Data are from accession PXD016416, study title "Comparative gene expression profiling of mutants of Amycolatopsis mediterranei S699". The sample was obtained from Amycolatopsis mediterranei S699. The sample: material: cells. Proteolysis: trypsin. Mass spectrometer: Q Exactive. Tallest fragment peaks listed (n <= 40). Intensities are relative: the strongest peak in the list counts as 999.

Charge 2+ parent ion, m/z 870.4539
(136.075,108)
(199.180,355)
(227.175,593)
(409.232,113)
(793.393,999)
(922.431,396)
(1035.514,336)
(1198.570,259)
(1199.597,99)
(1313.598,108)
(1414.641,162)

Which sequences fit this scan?
LLVTDYLEPESAPHR [99%]

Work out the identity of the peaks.
- y7, 793.393
- b2, 227.175
- y8, 922.431
- a2, 199.180
- y9, 1035.514
- y10, 1198.570
- y12, 1414.641
- y3, 409.232
- Imm-Y, 136.075
- y11, 1313.598

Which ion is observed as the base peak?
Peak m/z 793.393 -> y7: the last 7 residues (PESAPHR), charge 1+.

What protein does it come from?
Trehalose-phosphatase/glycoside hydrolase (RAM_44495, A0A9R0UDW9), residues 342 to 356.

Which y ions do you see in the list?
y3, y7, y8, y9, y10, y11 and y12.

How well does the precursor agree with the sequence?
Against the calculated m/z of 870.4518, the error is +2.4 ppm.